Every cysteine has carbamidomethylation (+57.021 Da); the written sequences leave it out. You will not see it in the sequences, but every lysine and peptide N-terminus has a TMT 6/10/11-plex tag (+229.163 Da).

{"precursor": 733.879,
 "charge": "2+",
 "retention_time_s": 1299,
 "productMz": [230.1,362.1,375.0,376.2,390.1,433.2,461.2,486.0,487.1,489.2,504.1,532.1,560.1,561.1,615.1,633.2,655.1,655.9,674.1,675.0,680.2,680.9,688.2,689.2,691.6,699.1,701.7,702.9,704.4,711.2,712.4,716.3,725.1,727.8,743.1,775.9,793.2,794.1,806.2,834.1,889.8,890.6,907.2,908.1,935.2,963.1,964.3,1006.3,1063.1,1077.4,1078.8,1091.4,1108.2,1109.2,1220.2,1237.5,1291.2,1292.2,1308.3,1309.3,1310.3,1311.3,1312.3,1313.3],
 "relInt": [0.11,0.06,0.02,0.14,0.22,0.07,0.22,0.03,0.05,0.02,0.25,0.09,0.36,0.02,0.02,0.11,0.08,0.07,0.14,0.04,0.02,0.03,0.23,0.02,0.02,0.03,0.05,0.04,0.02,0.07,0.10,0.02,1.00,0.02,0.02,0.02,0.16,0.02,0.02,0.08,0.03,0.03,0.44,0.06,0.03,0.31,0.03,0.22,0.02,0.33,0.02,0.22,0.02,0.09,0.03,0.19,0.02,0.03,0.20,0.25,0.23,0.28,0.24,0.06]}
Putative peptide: CAVNCEQK
Match confidence: very strong
Elemental formula: C54[13C]8H105N15[15N]2O19S2 | Explained intensity: 50% | Bond coverage: 7 of 7 | Source protein: Protein Hook homolog 3 (Hook3, Q8BUK6) | Taxon: Mus musculus | Precursor neutral mass: 1465.743 Da | Cleavage: one end was not made by the enzyme
Interpreted peaks: 376.2 = y1+; 504.1 = y2+; 633.2 = y3+; 793.2 = y4+; 907.2 = y5+; 1006.3 = y6+; 1077.4 = y7+; 390.1 = b1+; 461.2 = b2+; 560.1 = b3+; 674.1 = b4+; 834.1 = b5+; 963.1 = b6+; 1091.4 = b7+; 486.0 = y2-H2O+; 487.1 = y2-NH3+; 615.1 = y3-H2O+; 362.1 = a1+; 433.2 = a2+; 532.1 = a3+; 806.2 = a5+; 935.2 = a6+; 561.1 = b3+ M+1; 675.0 = b4+ M+1; 794.1 = y4+ M+1; 908.1 = y5+ M+1; 964.3 = b6+ M+1

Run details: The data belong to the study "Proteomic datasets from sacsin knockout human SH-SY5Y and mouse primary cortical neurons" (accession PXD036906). The sample was obtained from Mus musculus. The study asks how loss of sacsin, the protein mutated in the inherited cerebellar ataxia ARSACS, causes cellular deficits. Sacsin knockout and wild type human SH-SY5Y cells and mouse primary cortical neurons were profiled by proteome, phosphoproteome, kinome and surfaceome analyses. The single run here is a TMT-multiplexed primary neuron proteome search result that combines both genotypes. Cleaved with trypsin. Ions fragmented via CID. The fragment scans are low resolution (about ±0.5 m/z).